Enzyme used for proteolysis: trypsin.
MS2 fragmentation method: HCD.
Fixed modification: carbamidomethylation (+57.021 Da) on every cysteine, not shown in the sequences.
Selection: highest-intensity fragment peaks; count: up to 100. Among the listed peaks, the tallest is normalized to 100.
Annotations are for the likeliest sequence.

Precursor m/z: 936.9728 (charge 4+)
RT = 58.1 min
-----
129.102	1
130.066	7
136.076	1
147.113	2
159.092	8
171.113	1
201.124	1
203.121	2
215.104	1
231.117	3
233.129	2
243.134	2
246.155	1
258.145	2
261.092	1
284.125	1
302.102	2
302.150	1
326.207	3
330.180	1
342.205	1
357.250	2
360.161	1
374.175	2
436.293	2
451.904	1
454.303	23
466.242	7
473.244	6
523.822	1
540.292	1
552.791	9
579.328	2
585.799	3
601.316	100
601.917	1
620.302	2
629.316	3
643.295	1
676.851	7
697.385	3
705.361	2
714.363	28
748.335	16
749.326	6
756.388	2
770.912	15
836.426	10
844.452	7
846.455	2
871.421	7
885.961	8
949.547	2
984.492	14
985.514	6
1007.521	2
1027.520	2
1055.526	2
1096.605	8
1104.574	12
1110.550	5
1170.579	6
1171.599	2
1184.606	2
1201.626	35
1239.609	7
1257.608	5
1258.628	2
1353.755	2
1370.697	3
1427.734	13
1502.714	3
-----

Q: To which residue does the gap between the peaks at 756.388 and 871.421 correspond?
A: The interval measures 115.033 and matches aspartate (D), residue mass 115.027.

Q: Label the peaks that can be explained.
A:
- y1, 147.113
- y3, 357.250
- y4, 454.303
- y6, 697.385
- y7, 844.452
- y8, 1007.521
- y9, 1104.574
- y9++, 552.791
- y10, 1201.626
- y10++, 601.316
- y13, 1502.714
- b7, 756.388
- b8, 871.421
- b10, 1170.579
- b11, 1257.608
- b12, 1370.697
- b13, 1427.734
- y1-H2O, 129.102
- y4-H2O, 436.293
- y10-NH3, 1184.606
- b11-H2O, 1239.609
- int. LG, 171.113
- int. SL, 201.124
- int. MV-CO, 203.121
- int. VD, 215.104
- int. MV, 231.117
- int. IE, 243.134
- int. SLG, 258.145
- int. EM, 261.092
- int. GPE, 284.125
- int. VIE, 342.205
- int. EMV, 360.161
- int. IEM, 374.175
- int. MVIE, 473.244
- int. PPYFNE, 748.335
- imm Y, 136.076
- imm W, 159.092

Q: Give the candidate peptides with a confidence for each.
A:
  LPYGPEVDIWSLGIMVIEMVDGEPPYFNEPPLK [confident]